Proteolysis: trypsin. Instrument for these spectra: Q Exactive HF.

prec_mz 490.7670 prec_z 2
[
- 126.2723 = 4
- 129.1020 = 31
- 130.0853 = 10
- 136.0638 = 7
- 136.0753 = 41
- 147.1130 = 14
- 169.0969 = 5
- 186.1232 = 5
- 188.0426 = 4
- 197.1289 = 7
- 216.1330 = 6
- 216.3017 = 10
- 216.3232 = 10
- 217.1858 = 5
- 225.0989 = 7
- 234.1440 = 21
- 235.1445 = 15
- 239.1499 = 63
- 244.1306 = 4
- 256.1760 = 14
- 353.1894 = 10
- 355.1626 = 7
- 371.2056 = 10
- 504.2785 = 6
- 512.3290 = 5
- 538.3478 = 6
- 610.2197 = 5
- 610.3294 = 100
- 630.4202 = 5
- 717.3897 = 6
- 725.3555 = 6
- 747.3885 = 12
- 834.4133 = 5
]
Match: VRPAADHSK
Conf.: very strong, 98%
Elemental formula: C41H69N15O13
Calculated mass: 979.5199 Da
Explained intensity: 69%
Bonds covered: 4 of 8
Protein: Calponin-homology (CH) domain-containing protein (PROFUN_04164, A0A2P6NVT1)
Neutral mass: 979.519 Da
Labelled peaks: y1+ at 147.1130; y2+ at 234.1440; y3+ at 371.2056; y7+ at 725.3555; b2+ at 256.1760; b6+ at 610.3294; b7+ at 747.3885; b8+ at 834.4133; y1-H2O+ at 129.1020; y1-NH3+ at 130.0853; y2-H2O+ at 216.1330; y3-H2O+ at 353.1894; b2-NH3+ at 239.1499; int. PA at 169.0969; int. HS at 225.0989; int. PAAD at 355.1626